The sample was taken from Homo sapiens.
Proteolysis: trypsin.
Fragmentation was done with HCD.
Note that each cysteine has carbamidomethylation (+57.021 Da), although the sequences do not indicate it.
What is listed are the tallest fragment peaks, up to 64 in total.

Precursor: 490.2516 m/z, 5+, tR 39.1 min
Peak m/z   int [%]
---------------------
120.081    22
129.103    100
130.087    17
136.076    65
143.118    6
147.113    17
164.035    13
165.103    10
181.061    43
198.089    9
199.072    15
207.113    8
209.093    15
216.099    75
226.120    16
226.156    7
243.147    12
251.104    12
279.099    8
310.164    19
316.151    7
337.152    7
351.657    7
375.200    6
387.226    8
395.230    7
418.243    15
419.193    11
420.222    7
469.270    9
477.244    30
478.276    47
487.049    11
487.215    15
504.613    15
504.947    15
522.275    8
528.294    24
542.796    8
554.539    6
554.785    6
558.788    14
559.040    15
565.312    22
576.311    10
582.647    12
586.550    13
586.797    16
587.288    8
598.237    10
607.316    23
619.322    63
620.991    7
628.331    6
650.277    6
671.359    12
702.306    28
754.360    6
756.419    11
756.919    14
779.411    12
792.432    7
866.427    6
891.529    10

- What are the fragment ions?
  147.113 y1; 395.230 y3; 478.276 y7 2+; 542.796 y8 2+; 607.316 y9 2+; 671.359 y10 2+; 756.419 y12 2+; 504.613 y12 3+; 528.294 y13 3+; 582.647 y14 3+; 620.991 y15 3+; 216.099 b2; 702.306 b6; 351.657 b6 2+; 129.103 y1-H2O; 130.087 y1-NH3; 469.270 y7-H2O 2+; 198.089 b2-H2O; 199.072 b2-NH3; 243.147 int. NK; 251.104 int. DY-CO; 279.099 int. DY; 487.215 int. NKED; 120.081 imm. F; 136.076 imm. Y; 504.947 y12 3+ 13C; 756.919 y12 2+ 13C

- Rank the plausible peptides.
  SQNKEDYAGLKEEFRKEFTK
Reliability: confident
Close rivals: n/a

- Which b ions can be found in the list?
  b2 and b6.

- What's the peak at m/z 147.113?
  m/z 147.113 is due to y1, that is, the last residue (K), charge 1+.

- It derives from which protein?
  Glutathione S-transferase omega-1 (GSTO1, P78417), residues 133 to 152.

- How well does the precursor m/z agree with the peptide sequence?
  Calculation gives m/z 490.2498, hence an error of +3.6 ppm.